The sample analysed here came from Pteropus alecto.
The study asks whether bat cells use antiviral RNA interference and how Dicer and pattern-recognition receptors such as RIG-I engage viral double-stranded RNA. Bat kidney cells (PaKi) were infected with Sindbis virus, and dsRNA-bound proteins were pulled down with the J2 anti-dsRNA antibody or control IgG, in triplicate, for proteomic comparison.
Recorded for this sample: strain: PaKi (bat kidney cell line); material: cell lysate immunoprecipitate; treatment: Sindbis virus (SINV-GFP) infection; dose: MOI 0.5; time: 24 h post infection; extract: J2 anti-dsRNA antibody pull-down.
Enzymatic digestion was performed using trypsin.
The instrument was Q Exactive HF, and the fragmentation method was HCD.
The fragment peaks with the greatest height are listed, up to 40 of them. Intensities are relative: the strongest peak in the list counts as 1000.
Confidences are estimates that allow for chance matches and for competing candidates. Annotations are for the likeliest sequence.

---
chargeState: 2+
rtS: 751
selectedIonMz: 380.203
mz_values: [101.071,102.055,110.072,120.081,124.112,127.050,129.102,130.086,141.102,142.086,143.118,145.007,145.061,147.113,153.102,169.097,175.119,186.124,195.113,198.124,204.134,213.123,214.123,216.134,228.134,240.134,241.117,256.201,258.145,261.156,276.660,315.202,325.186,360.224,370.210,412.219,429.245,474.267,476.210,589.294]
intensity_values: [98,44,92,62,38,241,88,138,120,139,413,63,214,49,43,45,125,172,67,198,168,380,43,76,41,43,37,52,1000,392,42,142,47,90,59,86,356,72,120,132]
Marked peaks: 147.11 = y(1), 204.13 = y(2), 261.16 = y(3), 589.29 = y(7), 258.15 = b(2), 412.22 = b(4), 129.10 = y(1)-18, 130.09 = y(1)-17, 186.12 = y(2)-18, 240.13 = b(2)-18, 143.12 = a(1), 127.05 = internal GS-18, 145.06 = internal GS
Putative peptide: [Carbamidomethyl]-LSPGSGGK (prob. 0.90)
Theoretical neutral mass: 758.3923 Da
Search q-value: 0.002
Source protein: Centrosomal protein kizuna (PAL_GLEAN10024003, L5JZL2)
Protein's organism: Pteropus alecto
Measured neutral mass: 758.391 Da